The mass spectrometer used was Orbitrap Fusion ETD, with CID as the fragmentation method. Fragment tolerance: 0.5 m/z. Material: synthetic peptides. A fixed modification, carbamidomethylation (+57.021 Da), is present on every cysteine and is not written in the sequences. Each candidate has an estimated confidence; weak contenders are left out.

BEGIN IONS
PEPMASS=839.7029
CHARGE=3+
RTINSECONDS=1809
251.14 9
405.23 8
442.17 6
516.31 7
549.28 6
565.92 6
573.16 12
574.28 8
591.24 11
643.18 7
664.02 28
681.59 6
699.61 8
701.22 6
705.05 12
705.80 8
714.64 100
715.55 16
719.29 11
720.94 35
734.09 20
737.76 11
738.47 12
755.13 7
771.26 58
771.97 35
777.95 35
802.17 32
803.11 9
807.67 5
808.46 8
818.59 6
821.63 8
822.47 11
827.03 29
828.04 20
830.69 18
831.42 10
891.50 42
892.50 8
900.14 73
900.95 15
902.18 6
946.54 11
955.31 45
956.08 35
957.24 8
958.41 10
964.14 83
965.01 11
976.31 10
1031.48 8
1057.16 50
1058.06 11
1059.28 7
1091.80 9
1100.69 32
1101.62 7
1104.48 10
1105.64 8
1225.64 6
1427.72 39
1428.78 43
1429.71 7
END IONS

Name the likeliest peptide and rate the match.
ADMSWQQETNPVVETHDSEASR (prob. 99%)

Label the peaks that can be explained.
405.23 b(4), 516.31 y(9)²⁺, 549.28 y(5), 565.92 y(10)²⁺, 573.16 b(5)-H2O, 591.24 b(5), 643.18 y(17)³⁺, 664.02 y(12)²⁺, 701.22 b(6)-H2O, 705.05 y(18)³⁺, 719.29 b(6), 720.94 y(13)²⁺, 734.09 y(19)³⁺, 771.26 y(14)²⁺, 777.95 y(20)³⁺, 808.46 b(14)²⁺, 827.03 y(15)-H2O²⁺, 900.14 y(16)²⁺, 958.41 b(8)-H2O, 964.14 y(17)²⁺, 976.31 b(8), 1031.48 y(9), 1057.16 y(18)²⁺, 1100.69 y(19)²⁺

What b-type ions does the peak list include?
b4, b5, b6, b8 and b14.

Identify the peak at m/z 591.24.
It is b(5) at m/z 591.24: the first 5 residues (ADMSW), charge 1+.

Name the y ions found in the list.
y5, y9, y10, y12, y13, y14, y16, y17, y18, y19 and y20.